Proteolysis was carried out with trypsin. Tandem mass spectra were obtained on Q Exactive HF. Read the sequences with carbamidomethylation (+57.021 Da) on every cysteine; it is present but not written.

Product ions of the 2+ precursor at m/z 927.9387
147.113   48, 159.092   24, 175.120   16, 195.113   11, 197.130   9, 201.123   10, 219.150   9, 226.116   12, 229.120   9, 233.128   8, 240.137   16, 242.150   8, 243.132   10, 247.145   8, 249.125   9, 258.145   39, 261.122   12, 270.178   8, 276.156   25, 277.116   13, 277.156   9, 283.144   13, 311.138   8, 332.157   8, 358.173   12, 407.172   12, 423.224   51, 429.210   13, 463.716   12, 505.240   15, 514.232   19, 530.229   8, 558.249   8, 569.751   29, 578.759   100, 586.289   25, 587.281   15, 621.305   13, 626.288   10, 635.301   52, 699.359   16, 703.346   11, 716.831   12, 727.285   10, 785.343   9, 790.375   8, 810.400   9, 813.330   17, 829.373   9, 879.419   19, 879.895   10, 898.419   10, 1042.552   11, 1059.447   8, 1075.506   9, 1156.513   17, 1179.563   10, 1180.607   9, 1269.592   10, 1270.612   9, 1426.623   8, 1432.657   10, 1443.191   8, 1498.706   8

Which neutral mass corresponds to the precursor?
1853.863 Da, which is the difference m/z − 1.00728 multiplied by 2.

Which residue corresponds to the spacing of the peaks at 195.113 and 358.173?
The gap equals 163.060 and corresponds to tyrosine (Y), which has a residue mass of 163.063.

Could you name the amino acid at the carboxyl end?
Lysine, i.e. K.

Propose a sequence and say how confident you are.
PPYASCHLTELYFEK, firm

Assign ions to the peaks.
y1 = 147.113, b2 = 195.113, int. PY-CO = 233.128, int. EL = 243.132, int. FE-CO = 249.125, y2-H2O = 258.145, int. PY = 261.122, y2 = 276.156, int. FE = 277.116, int. LY = 277.156, int. YF-CO = 283.144, int. YF = 311.138, b3 = 358.173, b7²⁺ = 407.172, y3 = 423.224, b4 = 429.210, b8²⁺ = 463.716, b9-H2O²⁺ = 505.240, b9²⁺ = 514.232, b10-H2O²⁺ = 569.751, b10²⁺ = 578.759, y4 = 586.289, b11-H2O²⁺ = 626.288, b11²⁺ = 635.301, b12²⁺ = 716.831, a7 = 785.343, b13²⁺ = 790.375, y6-H2O = 810.400, b7 = 813.330, y14²⁺ = 879.419, y8 = 1042.552, b10 = 1156.513, b11 = 1269.592, b12 = 1432.657

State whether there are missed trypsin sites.
No missed cleavages.

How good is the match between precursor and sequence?
Calculated m/z 927.9402 implies an error of -1.6 ppm.